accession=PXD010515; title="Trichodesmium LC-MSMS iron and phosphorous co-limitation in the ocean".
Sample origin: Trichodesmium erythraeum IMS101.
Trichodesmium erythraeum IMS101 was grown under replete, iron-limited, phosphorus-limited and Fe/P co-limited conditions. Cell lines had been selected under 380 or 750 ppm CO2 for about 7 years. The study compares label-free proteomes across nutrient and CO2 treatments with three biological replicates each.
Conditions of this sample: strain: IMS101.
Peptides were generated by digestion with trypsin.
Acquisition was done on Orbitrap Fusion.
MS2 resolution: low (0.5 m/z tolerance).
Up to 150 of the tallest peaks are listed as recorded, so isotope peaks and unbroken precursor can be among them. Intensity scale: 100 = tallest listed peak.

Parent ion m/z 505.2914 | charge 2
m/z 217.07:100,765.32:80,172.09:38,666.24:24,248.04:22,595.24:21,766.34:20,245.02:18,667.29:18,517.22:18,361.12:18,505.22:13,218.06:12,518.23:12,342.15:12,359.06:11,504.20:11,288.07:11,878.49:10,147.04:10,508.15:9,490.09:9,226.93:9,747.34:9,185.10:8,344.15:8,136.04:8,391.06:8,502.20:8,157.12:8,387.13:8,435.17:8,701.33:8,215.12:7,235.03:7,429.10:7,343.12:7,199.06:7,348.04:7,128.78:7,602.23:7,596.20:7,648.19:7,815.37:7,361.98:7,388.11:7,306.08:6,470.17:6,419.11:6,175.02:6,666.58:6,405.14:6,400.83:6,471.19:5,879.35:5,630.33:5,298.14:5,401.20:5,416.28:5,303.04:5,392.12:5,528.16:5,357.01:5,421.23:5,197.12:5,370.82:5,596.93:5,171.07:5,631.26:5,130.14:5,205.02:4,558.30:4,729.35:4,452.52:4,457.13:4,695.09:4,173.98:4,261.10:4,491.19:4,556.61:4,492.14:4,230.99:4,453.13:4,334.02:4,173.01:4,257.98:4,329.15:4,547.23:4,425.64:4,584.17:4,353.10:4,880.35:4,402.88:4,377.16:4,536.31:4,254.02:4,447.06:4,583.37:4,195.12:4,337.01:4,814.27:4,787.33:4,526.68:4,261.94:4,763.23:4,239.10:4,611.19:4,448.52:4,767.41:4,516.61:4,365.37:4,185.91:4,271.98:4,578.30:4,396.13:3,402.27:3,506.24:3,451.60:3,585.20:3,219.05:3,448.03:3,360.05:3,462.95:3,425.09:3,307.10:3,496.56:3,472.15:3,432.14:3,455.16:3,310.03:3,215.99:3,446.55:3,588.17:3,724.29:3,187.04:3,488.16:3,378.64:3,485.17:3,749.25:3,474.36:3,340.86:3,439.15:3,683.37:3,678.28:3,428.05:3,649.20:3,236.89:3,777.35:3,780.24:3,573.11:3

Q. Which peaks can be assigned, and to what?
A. 147.04 (y1) | 248.04 (y2) | 361.12 (y3) | 508.15 (y4) | 595.24 (y5) | 666.24 (y6) | 765.32 (y7) | 878.49 (y8) | 245.02 (b2) | 502.20 (b5) | 747.34 (y7-H2O) | 226.93 (b2-H2O) | 217.07 (a2) | 344.15 (b3 or y3-NH3) | 596.20 (y5 isotope) | 766.34 (y7 isotope) | 879.35 (y8 isotope)

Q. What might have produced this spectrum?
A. MIVASFLTK (0.99)

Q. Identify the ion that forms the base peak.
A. Peak m/z 217.07 -> a2: the first 2 residues (MI), charge 1+, minus CO.

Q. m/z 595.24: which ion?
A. The identity of the m/z 595.24 peak is y5: the last 5 residues (SFLTK), charge 1+.